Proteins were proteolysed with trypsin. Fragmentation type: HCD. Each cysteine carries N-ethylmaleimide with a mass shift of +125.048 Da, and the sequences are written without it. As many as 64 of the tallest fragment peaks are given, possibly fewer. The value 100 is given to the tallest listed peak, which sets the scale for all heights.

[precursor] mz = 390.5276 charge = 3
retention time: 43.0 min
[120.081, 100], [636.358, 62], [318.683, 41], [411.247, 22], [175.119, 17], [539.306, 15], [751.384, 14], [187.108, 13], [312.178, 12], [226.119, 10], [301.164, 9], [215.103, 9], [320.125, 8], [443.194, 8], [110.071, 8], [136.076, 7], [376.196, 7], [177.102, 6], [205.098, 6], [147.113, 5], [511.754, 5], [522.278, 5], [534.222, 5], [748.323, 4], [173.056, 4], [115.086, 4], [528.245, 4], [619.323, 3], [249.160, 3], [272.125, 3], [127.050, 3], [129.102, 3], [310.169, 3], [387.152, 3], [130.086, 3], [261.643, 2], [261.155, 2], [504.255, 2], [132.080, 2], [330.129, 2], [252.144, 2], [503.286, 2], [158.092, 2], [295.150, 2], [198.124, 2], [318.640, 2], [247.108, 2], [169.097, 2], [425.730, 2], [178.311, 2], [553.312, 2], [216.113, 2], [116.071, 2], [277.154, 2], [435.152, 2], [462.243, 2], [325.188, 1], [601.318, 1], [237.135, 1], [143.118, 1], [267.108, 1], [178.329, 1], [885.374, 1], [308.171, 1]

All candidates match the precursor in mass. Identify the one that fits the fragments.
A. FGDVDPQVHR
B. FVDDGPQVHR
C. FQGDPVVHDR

Answer: A
Compare the matched b and y ions: 13 for A, 8 for B and 2 for C.

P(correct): 99%
Fragment matches: immonium F 120.081, y5 636.358, y5 2+ 318.683, y3 411.247, y1 175.119, y4 539.306, y6 751.384, DV-CO internal 187.108, y2 312.178, PQ internal 226.119, DV internal 215.103, b3 320.125, immonium H 110.071, y6 2+ 376.196, a2 177.102, b2 205.098, y9 2+ 511.754, y4-NH3 522.278, b5 534.222, GD internal 173.056, GDV internal 272.125, y5-NH3 2+ 310.169, GDVD internal 387.152, y4-NH3 2+ 261.643, DVD internal 330.129, y1-NH3 158.092, y2-NH3 295.150, PQ-CO internal 198.124, y7 2+ 425.730, PQVH internal 462.243, PQV internal 325.188, VH internal 237.135